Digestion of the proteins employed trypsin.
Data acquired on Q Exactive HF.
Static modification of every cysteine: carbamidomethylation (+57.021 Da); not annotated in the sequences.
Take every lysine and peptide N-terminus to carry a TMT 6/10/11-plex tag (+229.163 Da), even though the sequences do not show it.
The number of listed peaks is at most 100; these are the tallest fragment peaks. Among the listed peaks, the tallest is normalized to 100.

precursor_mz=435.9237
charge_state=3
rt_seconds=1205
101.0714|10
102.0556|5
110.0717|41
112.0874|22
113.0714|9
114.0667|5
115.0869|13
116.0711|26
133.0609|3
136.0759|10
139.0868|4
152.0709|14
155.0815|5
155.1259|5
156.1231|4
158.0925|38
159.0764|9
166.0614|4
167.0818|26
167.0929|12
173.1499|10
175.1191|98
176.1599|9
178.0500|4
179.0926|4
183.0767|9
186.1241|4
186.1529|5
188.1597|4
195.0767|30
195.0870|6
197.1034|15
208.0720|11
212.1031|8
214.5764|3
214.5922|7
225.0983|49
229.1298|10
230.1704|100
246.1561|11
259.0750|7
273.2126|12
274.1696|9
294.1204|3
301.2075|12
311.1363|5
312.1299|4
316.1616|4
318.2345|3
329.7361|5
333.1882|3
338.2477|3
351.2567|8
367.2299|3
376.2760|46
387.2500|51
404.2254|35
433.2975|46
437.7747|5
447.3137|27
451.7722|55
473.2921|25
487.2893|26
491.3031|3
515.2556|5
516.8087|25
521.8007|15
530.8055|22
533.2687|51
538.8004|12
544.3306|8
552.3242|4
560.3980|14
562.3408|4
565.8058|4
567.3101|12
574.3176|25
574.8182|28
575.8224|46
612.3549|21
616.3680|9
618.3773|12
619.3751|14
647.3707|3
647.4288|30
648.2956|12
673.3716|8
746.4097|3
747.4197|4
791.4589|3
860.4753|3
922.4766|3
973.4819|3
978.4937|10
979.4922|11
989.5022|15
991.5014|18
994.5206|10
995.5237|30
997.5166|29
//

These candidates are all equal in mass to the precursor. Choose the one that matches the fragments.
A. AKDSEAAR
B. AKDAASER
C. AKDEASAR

C, which is AKDEASAR. Ion matches (b and y): 8 for A, 6 for B and 12 for C.

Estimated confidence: near certain, 99%
Peak assignments: 175.1191 (y1) | 246.1561 (y2) | 333.1882 (y3) | 404.2254 (y4) | 533.2687 (y5) | 648.2956 (y6) | 301.2075 (b1) | 329.7361 (b2 2+) | 387.2500 (b3 2+) | 451.7722 (b4 2+) | 487.2893 (b5 2+) | 530.8055 (b6 2+) | 158.0925 (y1-NH3) | 229.1298 (y2-NH3) | 316.1616 (y3-NH3) | 515.2556 (y5-H2O) | 521.8007 (b6-H2O 2+) | 273.2126 (a1) | 673.3716 (int KDEA) | 102.0556 (E immonium) | 112.0874 (R-NH3 immonium) | 230.1704 (tag ion)